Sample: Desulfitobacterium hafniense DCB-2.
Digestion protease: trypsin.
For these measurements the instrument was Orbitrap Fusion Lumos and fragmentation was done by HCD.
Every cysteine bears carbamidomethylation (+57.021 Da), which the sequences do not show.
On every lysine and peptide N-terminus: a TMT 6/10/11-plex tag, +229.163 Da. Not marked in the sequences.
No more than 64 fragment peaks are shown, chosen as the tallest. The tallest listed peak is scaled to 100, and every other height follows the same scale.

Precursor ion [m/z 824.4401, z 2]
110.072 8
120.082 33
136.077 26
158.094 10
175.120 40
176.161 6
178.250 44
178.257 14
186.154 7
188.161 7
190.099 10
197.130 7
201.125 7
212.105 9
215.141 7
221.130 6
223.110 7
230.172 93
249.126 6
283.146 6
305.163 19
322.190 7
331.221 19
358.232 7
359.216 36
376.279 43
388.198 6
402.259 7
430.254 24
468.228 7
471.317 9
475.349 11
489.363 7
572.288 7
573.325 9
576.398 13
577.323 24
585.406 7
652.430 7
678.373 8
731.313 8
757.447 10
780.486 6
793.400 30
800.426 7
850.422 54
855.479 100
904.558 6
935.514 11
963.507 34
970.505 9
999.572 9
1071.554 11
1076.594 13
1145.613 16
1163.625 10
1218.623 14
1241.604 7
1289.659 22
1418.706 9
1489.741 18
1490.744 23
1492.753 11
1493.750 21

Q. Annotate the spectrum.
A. immonium F = 120.082, immonium Y = 136.077, y1-NH3+ = 158.094, y1+ = 175.120, int LS = 201.125, int FT-CO = 221.130, tag ion = 230.172, int FT = 249.126, y2-NH3+ = 305.163, y2+ = 322.190, a1+ = 331.221, b1+ = 359.216, a2+ = 402.259, b2+ = 430.254, y3-NH3+ = 468.228, y4+ = 572.288, b3+ = 577.323, b4+ = 678.373, b5+ = 793.400, b6+ = 850.422, y7+ = 855.479, a7+ = 935.514, b7+ = 963.507, y8+ = 970.505, y9+ = 1071.554, b8+ = 1076.594, b9-H2O+ = 1145.613, b9+ = 1163.625, y10+ = 1218.623, y11+ = 1289.659

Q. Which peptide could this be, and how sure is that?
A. EAFTDGLLSYFR [firm]